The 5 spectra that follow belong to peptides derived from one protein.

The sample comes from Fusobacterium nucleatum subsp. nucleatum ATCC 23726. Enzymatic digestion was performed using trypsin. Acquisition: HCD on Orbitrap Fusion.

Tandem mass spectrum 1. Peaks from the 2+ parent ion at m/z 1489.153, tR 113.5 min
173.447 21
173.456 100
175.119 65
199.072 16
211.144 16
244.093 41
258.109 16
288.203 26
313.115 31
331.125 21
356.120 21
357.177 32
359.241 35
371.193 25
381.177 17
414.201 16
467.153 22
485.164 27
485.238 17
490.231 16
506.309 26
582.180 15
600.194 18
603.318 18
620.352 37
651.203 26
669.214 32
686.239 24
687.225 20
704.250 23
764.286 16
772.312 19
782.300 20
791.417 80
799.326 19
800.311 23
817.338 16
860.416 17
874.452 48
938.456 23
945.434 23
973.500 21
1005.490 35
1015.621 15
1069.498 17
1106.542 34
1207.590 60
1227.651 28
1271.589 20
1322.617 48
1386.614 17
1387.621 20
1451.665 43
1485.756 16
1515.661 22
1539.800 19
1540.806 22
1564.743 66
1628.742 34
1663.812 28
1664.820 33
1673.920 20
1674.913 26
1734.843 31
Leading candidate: GGDGSENSLSSGMAVLEDTTMM(+15.99)GNNFAIR
Estimated confidence: 95%
Peaks accounted for: y1 = 175.119, y2 = 288.203, internal SEN-H2O = 313.115, internal SEN = 331.125, b5-H2O = 356.120, y3 = 359.241, b6-H2O = 485.164, y4 = 506.309, b7-NH3 = 600.194, y5 = 620.352, b8-H2O = 686.239, b8-NH3 = 687.225, b8 = 704.250, y7 = 791.417, b9-H2O = 799.326, b9-NH3 = 800.311, b9 = 817.338, y8-CH4SO = 874.452, y8 = 938.456, y9-CH4SO = 1005.490, y9 = 1069.498, y10-CH4SO = 1106.542, y11-CH4SO = 1207.590, y11 = 1271.589, y12-CH4SO = 1322.617, y12 = 1386.614, y12 isotope = 1387.621, y13-CH4SO = 1451.665, y13 = 1515.661, y14-CH4SO = 1564.743, y14 = 1628.742, y15-CH4SO = 1663.812, y15-CH4SO isotope = 1664.820, y16-CH4SO = 1734.843

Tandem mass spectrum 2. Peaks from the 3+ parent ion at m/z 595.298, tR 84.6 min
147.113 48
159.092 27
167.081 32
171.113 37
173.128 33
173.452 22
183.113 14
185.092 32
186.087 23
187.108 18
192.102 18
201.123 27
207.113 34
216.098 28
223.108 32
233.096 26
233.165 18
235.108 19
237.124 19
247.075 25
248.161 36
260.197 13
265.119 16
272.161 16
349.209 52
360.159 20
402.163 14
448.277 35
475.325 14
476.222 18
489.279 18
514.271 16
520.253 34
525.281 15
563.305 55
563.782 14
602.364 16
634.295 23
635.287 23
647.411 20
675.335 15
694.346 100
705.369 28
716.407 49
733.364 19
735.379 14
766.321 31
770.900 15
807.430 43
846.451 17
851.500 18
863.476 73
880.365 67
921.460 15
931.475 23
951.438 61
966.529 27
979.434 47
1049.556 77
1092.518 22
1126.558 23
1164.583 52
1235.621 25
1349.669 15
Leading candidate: VAYTNADWFNIRGEK
Estimated confidence: 99%
Peaks accounted for: y1 = 147.113, W immonium = 159.092, b2 = 171.113, internal TNAD = 402.163, y4 = 489.279, y8^2 = 525.281, y5 = 602.364, y11^2 = 675.335, y6 = 716.407, y7-NH3 = 846.451, y7 = 863.476, y8 = 1049.556, y9 = 1164.583, y10 = 1235.621, y11 = 1349.669

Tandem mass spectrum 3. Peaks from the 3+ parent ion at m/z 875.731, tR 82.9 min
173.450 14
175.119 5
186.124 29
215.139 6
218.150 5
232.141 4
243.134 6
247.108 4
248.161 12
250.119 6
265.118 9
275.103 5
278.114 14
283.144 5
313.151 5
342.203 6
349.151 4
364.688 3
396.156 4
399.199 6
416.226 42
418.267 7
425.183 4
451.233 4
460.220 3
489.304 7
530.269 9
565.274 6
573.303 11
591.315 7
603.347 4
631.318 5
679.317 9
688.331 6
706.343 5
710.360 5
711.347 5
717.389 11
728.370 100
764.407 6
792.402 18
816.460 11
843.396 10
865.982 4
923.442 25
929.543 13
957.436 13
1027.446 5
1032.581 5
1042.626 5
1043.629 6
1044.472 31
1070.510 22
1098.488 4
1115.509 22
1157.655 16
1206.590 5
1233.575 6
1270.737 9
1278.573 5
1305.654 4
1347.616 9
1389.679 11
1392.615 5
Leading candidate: LEAHNGGLMFYNYASNDPTNPSGR
Estimated confidence: 99%
Peaks accounted for: y1 = 175.119, a2 = 215.139, y2 = 232.141, b2 = 243.134, internal YN-CO = 250.119, internal YN = 278.114, b5^2 = 283.144, internal PTN = 313.151, internal NYA = 349.151, y7^2 = 364.688, y4-NH3 = 399.199, y4 = 416.226, internal FYN = 425.183, b4 = 451.233, y5 = 530.269, b5 = 565.274, y6 = 631.318, b7 = 679.317, y7-H2O = 710.360, y7-NH3 = 711.347, y7 = 728.370, a8 = 764.407, b8 = 792.402, y8 = 843.396, b9 = 923.442, y9 = 957.436, y10-NH3 = 1027.446, y10 = 1044.472, b10 = 1070.510, y11-NH3 = 1098.488, y11 = 1115.509, b11 = 1233.575, y12 = 1278.573, b12 = 1347.616, y13 = 1392.615

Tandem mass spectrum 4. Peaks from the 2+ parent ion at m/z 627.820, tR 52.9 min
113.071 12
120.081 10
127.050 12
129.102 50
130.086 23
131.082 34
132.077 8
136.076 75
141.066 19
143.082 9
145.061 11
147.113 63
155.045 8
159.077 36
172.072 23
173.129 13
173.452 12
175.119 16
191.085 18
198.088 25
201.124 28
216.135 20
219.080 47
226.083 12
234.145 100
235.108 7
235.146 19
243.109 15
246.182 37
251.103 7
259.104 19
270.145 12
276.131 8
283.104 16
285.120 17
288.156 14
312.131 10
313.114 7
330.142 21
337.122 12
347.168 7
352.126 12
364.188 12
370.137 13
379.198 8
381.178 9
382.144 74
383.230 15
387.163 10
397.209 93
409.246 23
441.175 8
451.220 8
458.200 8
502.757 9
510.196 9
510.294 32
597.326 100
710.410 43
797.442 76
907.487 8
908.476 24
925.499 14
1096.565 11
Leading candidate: ASGNQSISLYSK
Estimated confidence: 99%
Peaks accounted for: internal SG-H2O = 127.050, y1-H2O = 129.102, y1-NH3 = 130.086, a2 = 131.082, Y immonium = 136.076, b2-H2O = 141.066, internal SG = 145.061, y1 = 147.113, b2 = 159.077, internal GN = 172.072, internal SI-CO = 173.129, b3-H2O = 198.088, internal SI = 201.124, y2-H2O = 216.135, y2 = 234.145, internal NQ = 243.109, internal YS = 251.103, internal SGN = 259.104, internal SIS-H2O = 270.145, internal SIS = 288.156, b4-H2O = 312.131, b4-NH3 = 313.114, b4 = 330.142, internal SLY = 364.188, y3-H2O = 379.198, internal SGNQ = 387.163, y3 = 397.209, b5-NH3 = 441.175, internal SLYS = 451.220, b5 = 458.200, y4 = 510.294, y5 = 597.326, y6 = 710.410, y7 = 797.442, y8-H2O = 907.487, y8-NH3 = 908.476, y8 = 925.499, y10 = 1096.565

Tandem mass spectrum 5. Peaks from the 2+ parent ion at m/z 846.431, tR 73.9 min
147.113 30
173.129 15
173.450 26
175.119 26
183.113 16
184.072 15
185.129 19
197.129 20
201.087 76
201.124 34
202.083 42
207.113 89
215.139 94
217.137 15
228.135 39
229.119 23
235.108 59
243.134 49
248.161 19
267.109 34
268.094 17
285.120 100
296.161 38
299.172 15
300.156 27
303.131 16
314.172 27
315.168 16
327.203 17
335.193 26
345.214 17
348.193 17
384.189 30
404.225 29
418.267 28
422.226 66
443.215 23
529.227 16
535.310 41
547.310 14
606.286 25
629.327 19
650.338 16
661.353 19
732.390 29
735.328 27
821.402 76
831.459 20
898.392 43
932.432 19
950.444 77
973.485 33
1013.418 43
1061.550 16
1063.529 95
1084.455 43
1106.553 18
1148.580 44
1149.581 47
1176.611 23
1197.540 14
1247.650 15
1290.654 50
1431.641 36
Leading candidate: NSTVNLLEGNDISSTK
Estimated confidence: 90%
Peaks accounted for: y1 = 147.113, b2-H2O = 184.072, b2 = 202.083, y2 = 248.161, b3-H2O = 285.120, internal LEG = 300.156, b3 = 303.131, internal TVN = 315.168, internal VNL = 327.203, y3 = 335.193, b4-H2O = 384.189, y4 = 422.226, y5 = 535.310, b6 = 629.327, y6 = 650.338, y8 = 821.402, y9-H2O = 932.432, y9 = 950.444, y10 = 1063.529, y11 = 1176.611, y12 = 1290.654

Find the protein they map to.
Autotransporter beta-domain protein (HMPREF0397_1283, D5RDJ8).